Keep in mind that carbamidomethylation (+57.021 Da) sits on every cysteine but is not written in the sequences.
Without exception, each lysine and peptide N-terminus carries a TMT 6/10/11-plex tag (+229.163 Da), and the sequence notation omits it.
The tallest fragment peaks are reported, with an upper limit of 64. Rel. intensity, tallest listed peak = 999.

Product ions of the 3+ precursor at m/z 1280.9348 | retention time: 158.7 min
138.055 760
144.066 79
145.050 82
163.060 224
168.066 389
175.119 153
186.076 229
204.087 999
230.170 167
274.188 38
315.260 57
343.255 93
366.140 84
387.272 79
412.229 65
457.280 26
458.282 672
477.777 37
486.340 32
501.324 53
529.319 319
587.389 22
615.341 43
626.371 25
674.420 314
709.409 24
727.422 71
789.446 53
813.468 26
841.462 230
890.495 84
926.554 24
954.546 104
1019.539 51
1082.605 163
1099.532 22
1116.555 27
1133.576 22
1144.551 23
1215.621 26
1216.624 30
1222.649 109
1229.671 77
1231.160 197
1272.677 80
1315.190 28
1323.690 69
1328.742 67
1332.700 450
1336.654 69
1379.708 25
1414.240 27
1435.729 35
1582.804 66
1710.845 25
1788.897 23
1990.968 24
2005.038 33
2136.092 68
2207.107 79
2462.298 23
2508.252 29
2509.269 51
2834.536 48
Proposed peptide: LDAPTNLQFVN(+1378.48)ETDSTVLVR as its M+1 isotope
Assignment confidence: high
Other contenders: none close
Mods: an N-glycan of composition HexNAc2Hex6 on N11; Cleavages seen: 19 of 19; Protein: Fibronectin (FN1, P02751); Residues: 997-1016; Protein's organism: Homo sapiens; Neutral mass: 3839.783 Da (M+1 peak); Order not fixed by the main ion series: none
Identified fragments: ox HexNAc fragment = 138.055, ox HexNAc fragment = 144.066, ox HexNAc-2H2O = 168.066, y1 = 175.119, ox HexNAc-H2O = 186.076, ox HexNAc = 204.087, tag ion = 230.170, y2 = 274.188, a1 = 315.260, b1 = 343.255, ox HexHexNAc = 366.140, y3 = 387.272, b2 = 458.282, y4 = 486.340, a3 = 501.324, b3 = 529.319, y5 = 587.389, b4 = 626.371, y6 = 674.420, b5-H2O = 709.409, b5 = 727.422, y7 = 789.446, a6 = 813.468, b6 = 841.462, y8 = 890.495, a7 = 926.554, b7 = 954.546, y9 = 1019.539, b8 = 1082.605, y10-NH3 = 1116.555, y10 = 1133.576, y11-NH3 = 1215.621, y11-NH3+i = 1216.624, b9 = 1229.671, Y0²⁺ = 1231.160, b10 = 1328.742, Y1²⁺ = 1332.700, y12 = 1379.708

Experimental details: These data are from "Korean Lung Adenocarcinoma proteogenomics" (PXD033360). Sample organism: Homo sapiens. Digestion of the proteins employed trypsin. Spectra from Q Exactive, fragmentation method HCD.